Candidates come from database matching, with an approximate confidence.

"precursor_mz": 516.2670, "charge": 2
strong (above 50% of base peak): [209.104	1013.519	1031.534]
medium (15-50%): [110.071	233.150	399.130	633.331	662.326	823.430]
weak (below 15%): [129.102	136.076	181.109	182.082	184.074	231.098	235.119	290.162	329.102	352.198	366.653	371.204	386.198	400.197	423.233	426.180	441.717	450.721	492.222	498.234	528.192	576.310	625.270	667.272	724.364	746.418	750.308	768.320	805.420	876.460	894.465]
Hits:
1. HAVGPEAHTI (0.99)
Modifications: none | Calculated monoisotopic mass: 1030.5196 Da | Intensity explained: 60% | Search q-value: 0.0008 | Protein match: BMP-2-inducible protein kinase (BMP2K, Q9NSY1) | Protein's organism: Homo sapiens | Neutral mass: 1030.519 Da | Residues whose order the peaks leave open: G4-A7
Assigned peaks:
* 233.150 = y2
* 724.364 = y7
* 823.430 = y8
* 894.465 = y9
* 209.104 = b2
* 662.326 = b7
* 400.197 = b8++
* 450.721 = b9++
* 352.198 = y3-H2O
* 423.233 = y4-H2O
* 805.420 = y8-H2O
* 876.460 = y9-H2O
* 290.162 = b3-H2O
* 441.717 = b9-H2O++
* 181.109 = a2
* 1031.534 = precursor
* 110.071 = immonium H

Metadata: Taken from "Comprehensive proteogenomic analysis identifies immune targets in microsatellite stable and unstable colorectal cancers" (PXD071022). Species: Homo sapiens. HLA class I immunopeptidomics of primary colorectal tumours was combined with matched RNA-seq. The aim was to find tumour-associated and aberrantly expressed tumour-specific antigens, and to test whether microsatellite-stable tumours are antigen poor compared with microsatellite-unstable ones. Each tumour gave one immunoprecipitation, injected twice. The peptides were not produced by a protease digestion step. Instrument = Orbitrap Ascend.